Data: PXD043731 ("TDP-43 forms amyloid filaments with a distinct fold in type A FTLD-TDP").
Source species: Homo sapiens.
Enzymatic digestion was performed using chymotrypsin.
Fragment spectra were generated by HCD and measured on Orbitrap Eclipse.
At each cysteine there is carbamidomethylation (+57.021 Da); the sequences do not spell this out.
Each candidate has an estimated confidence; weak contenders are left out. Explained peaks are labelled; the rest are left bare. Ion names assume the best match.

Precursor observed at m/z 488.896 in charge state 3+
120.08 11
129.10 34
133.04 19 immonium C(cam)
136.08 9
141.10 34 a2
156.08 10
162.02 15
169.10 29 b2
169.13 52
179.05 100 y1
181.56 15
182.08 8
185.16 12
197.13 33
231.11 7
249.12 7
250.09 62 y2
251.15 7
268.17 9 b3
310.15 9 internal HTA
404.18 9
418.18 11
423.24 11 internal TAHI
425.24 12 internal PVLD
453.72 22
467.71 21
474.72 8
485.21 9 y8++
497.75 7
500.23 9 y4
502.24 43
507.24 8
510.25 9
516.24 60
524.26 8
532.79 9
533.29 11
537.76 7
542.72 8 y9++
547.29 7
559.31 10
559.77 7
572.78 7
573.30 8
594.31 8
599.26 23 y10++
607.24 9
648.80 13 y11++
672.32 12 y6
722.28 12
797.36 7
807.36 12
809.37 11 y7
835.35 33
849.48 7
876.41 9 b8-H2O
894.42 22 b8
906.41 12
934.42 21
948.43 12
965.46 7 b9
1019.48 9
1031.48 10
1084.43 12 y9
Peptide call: APVLDCHTAHIAC
P(correct): 99%
Molecular formula: C61H97N19O19S2; Theoretical neutral mass: 1463.6650 Da; Intensity explained: 39%; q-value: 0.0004; Species: Homo sapiens; Peptide ends: one end was not made by the enzyme